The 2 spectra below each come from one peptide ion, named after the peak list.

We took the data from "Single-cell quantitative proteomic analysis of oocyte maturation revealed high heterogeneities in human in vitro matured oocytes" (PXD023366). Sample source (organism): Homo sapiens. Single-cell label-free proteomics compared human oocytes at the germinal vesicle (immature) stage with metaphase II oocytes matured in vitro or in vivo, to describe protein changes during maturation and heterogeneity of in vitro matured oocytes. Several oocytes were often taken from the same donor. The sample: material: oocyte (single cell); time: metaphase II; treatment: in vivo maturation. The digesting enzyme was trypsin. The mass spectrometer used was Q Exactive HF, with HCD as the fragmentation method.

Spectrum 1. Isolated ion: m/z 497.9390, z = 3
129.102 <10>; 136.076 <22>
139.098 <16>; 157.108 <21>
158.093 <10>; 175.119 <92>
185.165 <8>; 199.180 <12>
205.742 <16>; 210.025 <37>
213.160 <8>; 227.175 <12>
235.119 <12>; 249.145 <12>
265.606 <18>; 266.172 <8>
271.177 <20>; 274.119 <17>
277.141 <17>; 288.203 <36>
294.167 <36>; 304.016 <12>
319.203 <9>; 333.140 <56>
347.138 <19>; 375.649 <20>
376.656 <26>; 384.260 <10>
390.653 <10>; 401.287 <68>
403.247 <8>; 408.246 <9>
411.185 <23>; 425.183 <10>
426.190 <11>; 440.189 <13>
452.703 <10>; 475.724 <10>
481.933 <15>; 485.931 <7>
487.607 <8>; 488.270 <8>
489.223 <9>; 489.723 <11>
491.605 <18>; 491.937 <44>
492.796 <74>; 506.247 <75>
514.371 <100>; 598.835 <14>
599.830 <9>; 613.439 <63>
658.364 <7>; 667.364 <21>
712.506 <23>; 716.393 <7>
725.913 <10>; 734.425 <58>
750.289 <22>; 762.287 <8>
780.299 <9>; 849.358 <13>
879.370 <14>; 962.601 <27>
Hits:
1. RHPDYSVVLLLR plus an aluminium ion in place of three protons (+23.958 Da), site not determined (fairly confident)
From protein: Albumin (ALB, P02768)
Ions assigned: immonium Y = 136.08, y1-H2O = 157.11, y1-NH3 = 158.09, y1 = 175.12, internal VL-CO = 185.17, internal LL-CO = 199.18, internal VL = 213.16, internal LL = 227.18, internal HP = 235.12, b4^2 = 265.61, a2 = 266.17, y2-NH3 = 271.18, b2-NH3 = 277.14, y2 = 288.20, b2 = 294.17, b5^2 = 347.14, y3-NH3 = 384.26, b6^2 = 390.65, y3 = 401.29, b7^2 = 440.19, b8^2 = 489.72, prec-H2O^3 = 491.94, y4 = 514.37, y10^2 = 599.83, y5 = 613.44, y6 = 712.51, b6-H2O = 762.29, b6 = 780.30, b7 = 879.37, y8 = 962.60

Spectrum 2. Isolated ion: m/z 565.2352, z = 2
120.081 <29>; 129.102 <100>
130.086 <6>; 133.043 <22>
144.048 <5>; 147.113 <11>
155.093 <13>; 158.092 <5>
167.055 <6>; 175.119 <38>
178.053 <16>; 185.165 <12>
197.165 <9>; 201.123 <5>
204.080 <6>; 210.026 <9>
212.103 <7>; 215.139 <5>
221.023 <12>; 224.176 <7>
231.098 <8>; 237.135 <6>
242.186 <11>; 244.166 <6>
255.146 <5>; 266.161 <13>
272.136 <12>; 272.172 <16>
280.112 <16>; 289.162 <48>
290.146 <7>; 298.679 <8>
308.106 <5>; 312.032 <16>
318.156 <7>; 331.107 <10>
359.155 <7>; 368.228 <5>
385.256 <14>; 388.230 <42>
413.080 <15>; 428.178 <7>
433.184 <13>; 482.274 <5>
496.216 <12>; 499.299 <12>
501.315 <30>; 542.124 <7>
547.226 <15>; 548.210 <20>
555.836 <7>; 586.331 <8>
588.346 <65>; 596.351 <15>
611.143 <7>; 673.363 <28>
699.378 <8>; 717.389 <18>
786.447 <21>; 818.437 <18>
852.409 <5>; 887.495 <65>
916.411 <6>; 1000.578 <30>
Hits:
1. C[Carbamidomethyl]C[Trioxidation]TESLVNR (fairly confident)
Cleavages seen: 7 of 8
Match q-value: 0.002
Ions assigned: a1 = 133.04, y1-NH3 = 158.09, y1 = 175.12, y2-NH3 = 272.14, y2 = 289.16, b2 = 312.03, y3 = 388.23, b3 = 413.08, y4 = 501.32, b4 = 542.12, y5 = 588.35, b5-H2O = 611.14, y6-H2O = 699.38, y6 = 717.39, y7 = 818.44